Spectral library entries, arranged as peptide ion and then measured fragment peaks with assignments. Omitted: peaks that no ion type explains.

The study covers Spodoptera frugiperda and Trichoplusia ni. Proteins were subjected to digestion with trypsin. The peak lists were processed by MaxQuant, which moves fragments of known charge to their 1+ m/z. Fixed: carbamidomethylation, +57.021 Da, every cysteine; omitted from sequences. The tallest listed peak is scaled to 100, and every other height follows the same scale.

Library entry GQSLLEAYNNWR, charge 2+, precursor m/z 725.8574
<peaks>
136.076 <11> Y immonium
158.092 <8> a2
159.092 <4> W immonium
169.061 <35> b2-NH3
173.128 <19> internal SL-CO
175.119 <32> y1
186.087 <65> b2
199.180 <8> internal LL-CO
201.123 <21> internal SL
215.139 <6> internal LE-CO
227.175 <5> internal LL
243.133 <11> internal LE
245.124 <3> a3
255.109 <70> b3-H2O
256.092 <12> b3-NH3
273.119 <43> b3
296.196 <8> internal SLL-H2O
314.171 <5> internal LEA
314.207 <7> internal SLL
344.171 <7> y2-NH3
358.209 <4> a4
361.198 <14> y2
368.193 <15> b4-H2O
386.203 <6> b4
458.214 <8> y3-NH3
475.241 <9> y3
572.257 <7> y4-NH3
589.284 <21> y4
735.320 <4> y5-NH3
752.347 <39> y5
806.359 <5> y6-NH3
823.383 <79> y6
934.416 <6> y7-H2O
935.407 <9> y7-NH3
952.426 <100> y7
1048.484 <4> y8-NH3
1065.510 <77> y8
1178.594 <18> y9
1265.626 <36> y10
</peaks>
Assignment confidence: 0.99

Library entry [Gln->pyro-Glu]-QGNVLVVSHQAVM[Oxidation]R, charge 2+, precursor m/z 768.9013
<peaks>
110.071 <6> H immonium
169.061 <3> b2
175.119 <9> y1
185.165 <4> internal VL-CO
213.160 <5> internal VL
225.098 <3> internal SH
258.156 <3> y2-CH4SO
283.103 <44> b3
322.154 <2> y2
353.154 <2> internal SHQ
354.177 <87> a4
357.222 <2> y3-CH4SO
382.172 <100> b4
421.222 <2> y3
428.261 <5> y4-CH4SO
467.261 <8> a5
478.229 <1> b5-NH3
492.259 <4> y4
495.256 <47> b5
556.320 <8> y5-CH4SO
594.325 <12> b6
620.318 <6> y5
693.381 <18> y6-CH4SO
757.377 <12> y6
780.410 <47> y7-CH4SO
844.407 <25> y7
879.478 <58> y8-CH4SO
943.477 <27> y8
978.547 <43> y9-CH4SO
1042.545 <18> y9
1045.540 <2> b10
1091.633 <21> y10-CH4SO
1155.628 <9> y10
</peaks>
Assignment confidence: 0.99

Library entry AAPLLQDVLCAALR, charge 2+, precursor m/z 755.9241
<peaks>
115.087 <10> a2
143.082 <6> b2
158.092 <5> y1-NH3
169.098 <4> internal AP
175.119 <32> y1
183.149 <83> internal PL-CO
199.181 <5> internal LL-CO
211.144 <86> internal PL
227.175 <2> internal LL
240.134 <32> b3
242.150 <10> internal LQ
244.094 <5> internal QD
282.182 <8> internal APL
288.203 <6> y2
324.226 <36> internal PLL
343.161 <2> internal QDV
353.219 <14> b4
357.177 <6> internal LQD
359.241 <6> y3
395.267 <4> internal APLL
430.278 <10> y4
590.309 <26> y5
703.391 <31> y6
802.461 <45> y7
917.486 <70> y8
1027.536 <6> y9-H2O
1028.527 <14> y9-NH3
1045.547 <100> y9
1158.630 <76> y10
1271.708 <13> y11
1368.769 <21> y12
</peaks>
Assignment confidence: 0.99

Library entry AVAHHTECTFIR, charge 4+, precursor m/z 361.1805
<peaks>
110.072 <24> H immonium
112.087 <3> R-NH3 immonium
120.081 <100> F immonium
133.043 <13> C(cam) immonium
143.118 <58> a2
158.092 <9> y1-NH3
171.113 <19> b2
175.119 <56> y1
181.109 <3> internal AH-CO
209.103 <9> internal AH
221.103 <2> internal HT-H2O
239.114 <5> internal HT
270.192 <2> y2-H2O
271.175 <10> y2-NH3
275.125 <5> internal HH
288.203 <80> y2
346.162 <8> internal AHH
368.155 <3> internal HTE
379.209 <2> b4
418.242 <4> y3-NH3
435.271 <26> y3
447.210 <3> internal AHHT
516.270 <4> b5
536.320 <4> y4
617.315 <6> b6
718.362 <4> a7
728.349 <4> b7-H2O
746.362 <15> b7
878.390 <3> a8
906.386 <5> b8
</peaks>
Assignment confidence: 0.99

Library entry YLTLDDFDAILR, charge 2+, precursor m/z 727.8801
<peaks>
120.081 <15> F immonium
136.076 <100> Y immonium
158.092 <3> y1-NH3
175.119 <24> y1
185.128 <2> internal AI
187.144 <32> internal LT-CO
197.128 <6> internal LT-H2O
201.123 <2> internal LD-CO
215.139 <14> internal LT
229.117 <2> internal LD
249.159 <79> a2
271.176 <4> y2-NH3
277.154 <34> b2
288.203 <7> y2
300.156 <2> internal DAI
330.165 <3> internal TLD
360.191 <16> b3-H2O
378.202 <11> b3
401.287 <4> y3
449.166 <2> internal DFDA
472.324 <37> y4
493.155 <2> internal DDFD
587.349 <9> y5
734.418 <34> y6
849.445 <32> y7
964.472 <60> y8
1077.556 <28> y9
1160.586 <4> y10-H2O
1178.603 <64> y10
1291.684 <5> y11
</peaks>
Assignment confidence: 0.99

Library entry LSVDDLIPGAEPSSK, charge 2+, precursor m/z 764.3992
<peaks>
129.103 <7> y1-H2O
130.087 <5> y1-NH3
147.113 <10> y1
159.113 <5> internal SV-CO
173.129 <7> a2
183.113 <14> b2-H2O
187.108 <8> internal SV
201.087 <18> internal AE
201.124 <59> b2
226.119 <6> internal PGA
227.175 <5> internal LI
229.119 <29> internal DL
234.145 <7> y2
282.181 <7> b3-H2O
321.176 <5> y3
330.129 <10> internal VDD
342.202 <5> internal DLI
344.146 <56> internal DDL
355.161 <19> internal PGAE
400.221 <8> y4-H2O
415.221 <8> b4
417.162 <7> internal SVDD
418.230 <68> y4
457.230 <7> internal DDLI
512.235 <17> b5-H2O
530.248 <11> b5
754.373 <7> y8-H2O
772.384 <100> y8
885.468 <11> y9
</peaks>
Assignment confidence: 0.99